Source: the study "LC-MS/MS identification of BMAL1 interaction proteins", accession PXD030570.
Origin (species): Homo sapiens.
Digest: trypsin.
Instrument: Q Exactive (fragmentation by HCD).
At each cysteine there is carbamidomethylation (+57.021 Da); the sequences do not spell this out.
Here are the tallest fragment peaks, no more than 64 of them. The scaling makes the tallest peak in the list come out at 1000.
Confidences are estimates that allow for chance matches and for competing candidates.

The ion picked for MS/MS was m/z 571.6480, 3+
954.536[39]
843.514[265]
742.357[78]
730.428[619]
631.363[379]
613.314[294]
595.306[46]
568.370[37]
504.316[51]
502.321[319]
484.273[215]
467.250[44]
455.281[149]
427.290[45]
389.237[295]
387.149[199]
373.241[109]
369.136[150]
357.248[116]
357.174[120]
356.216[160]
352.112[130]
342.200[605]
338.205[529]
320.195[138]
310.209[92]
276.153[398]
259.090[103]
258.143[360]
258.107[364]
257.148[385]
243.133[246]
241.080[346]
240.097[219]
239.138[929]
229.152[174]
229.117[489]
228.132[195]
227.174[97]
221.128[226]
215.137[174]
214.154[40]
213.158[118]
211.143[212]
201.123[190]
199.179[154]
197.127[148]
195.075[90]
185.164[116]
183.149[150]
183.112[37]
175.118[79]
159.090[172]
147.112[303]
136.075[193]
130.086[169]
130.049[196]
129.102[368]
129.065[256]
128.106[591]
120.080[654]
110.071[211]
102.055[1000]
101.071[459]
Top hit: [Acetyl]-LTVQEEQIVELIEK
Match confidence: very likely
Modified residues: acetylation on the N-terminus | Monoisotopic mass: 1711.9244 Da | Mass error: -1.3 ppm | Bond coverage: 12 of 13 | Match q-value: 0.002 | Measured neutral mass: 1711.922 Da | Stretches of unproven order: L1-T2
Annotated peaks: 101.07 (Imm-Q); 102.06 (Imm-E); 128.11 (a1+); 129.10 (y1-H2O+); 130.09 (y1-NH3+); 147.11 (y1+); 183.11 (int(TV-H2O)); 185.16 (int(IV-CO)); 199.18 (int(LI-CO)); 201.12 (int(TV)); 213.16 (int(IV)); 215.14 (int(EL-CO)); 227.17 (int(LI)); 228.13 (int(VQ)); 229.12 (int(VE)); 229.15 (a2+); 239.14 (b2-H2O+); 240.10 (int(QE-H2O)); 241.08 (int(EE-H2O)); 243.13 (int(EL)); 257.15 (b2+); 258.11 (int(QE)); 258.14 (y2-H2O+); 259.09 (int(EE)); 276.15 (y2+); 338.21 (b3-H2O+); 342.20 (int(IVE)); 356.22 (b3+); 357.17 (int(VQE)); 369.14 (int(QEE-H2O)); 387.15 (int(QEE)); 389.24 (y3+); 455.28 (int(IVEL)); 467.25 (b4-NH3+); 484.27 (b4+); 502.32 (y4+); 595.31 (b5-H2O+); 613.31 (b5+); 631.36 (y5+); 730.43 (y6+); 742.36 (b6+); 843.51 (y7+); 954.54 (y8-NH3+)